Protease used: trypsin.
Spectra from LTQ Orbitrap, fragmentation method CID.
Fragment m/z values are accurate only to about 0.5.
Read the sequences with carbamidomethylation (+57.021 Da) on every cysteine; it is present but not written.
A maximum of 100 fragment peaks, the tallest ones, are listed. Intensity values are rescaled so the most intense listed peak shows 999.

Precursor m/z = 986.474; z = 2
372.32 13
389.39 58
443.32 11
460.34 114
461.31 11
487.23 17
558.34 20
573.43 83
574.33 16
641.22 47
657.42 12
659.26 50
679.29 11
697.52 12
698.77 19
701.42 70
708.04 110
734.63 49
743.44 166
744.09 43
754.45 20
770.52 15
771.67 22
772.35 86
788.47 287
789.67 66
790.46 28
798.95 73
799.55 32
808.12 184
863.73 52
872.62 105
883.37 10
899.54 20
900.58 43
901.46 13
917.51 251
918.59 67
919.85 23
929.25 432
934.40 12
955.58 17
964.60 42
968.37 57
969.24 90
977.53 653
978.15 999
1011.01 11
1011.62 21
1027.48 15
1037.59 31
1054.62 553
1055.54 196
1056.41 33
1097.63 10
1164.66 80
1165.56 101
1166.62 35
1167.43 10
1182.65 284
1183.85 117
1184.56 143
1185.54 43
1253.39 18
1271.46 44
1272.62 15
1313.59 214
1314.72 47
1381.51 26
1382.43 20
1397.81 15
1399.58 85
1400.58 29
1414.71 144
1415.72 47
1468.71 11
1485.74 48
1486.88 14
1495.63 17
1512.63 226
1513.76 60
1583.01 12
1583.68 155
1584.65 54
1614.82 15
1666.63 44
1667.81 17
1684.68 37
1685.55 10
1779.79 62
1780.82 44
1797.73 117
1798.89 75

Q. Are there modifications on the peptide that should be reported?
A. No.

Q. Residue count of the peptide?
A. Residue count: 17.

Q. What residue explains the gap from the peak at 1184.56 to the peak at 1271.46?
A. The gap amounts to 86.90; the matching residue is serine (S) at residue mass 87.03.

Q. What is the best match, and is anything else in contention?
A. DLEEATMQHESQIATLR
Probability correct: 99%

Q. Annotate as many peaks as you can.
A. 389.39 (y3), 460.34 (y4), 461.31 (y4 iso1), 487.23 (b4), 573.43 (y5), 574.33 (y5 iso1), 641.22 (b6-H2O), 659.26 (b6), 701.42 (y6), 708.04 (y12++), 743.44 (y13++), 772.35 (b7-H2O), 788.47 (y7), 789.67 (y7 iso1), 798.95 (y14-H2O++), 808.12 (y14++), 872.62 (y15++), 899.54 (y8-H2O), 917.51 (y8), 918.59 (y8 iso1), 929.25 (y16++), 977.53 (prec-H2O++), 1054.62 (y9), 1164.66 (y10-H2O), 1165.56 (y10-NH3), 1182.65 (y10), 1184.56 (b10), 1185.54 (b10 iso1), 1271.46 (b11), 1272.62 (b11 iso1), 1313.59 (y11), 1314.72 (y11 iso1), 1381.51 (b12-H2O), 1382.43 (b12-H2O iso1), 1399.58 (b12), 1400.58 (b12 iso1), 1414.71 (y12), 1415.72 (y12 iso1), 1485.74 (y13), 1486.88 (y13 iso1), 1512.63 (b13), 1513.76 (b13 iso1), 1583.68 (b14), 1584.65 (b14 iso1), 1684.68 (b15), 1685.55 (b15 iso1), 1779.79 (b16-H2O), 1797.73 (b16), 1798.89 (b16 iso1)

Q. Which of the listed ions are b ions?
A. b4, b6, b10, b11, b12, b13, b14, b15 and b16.

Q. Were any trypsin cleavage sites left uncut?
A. No missed sites.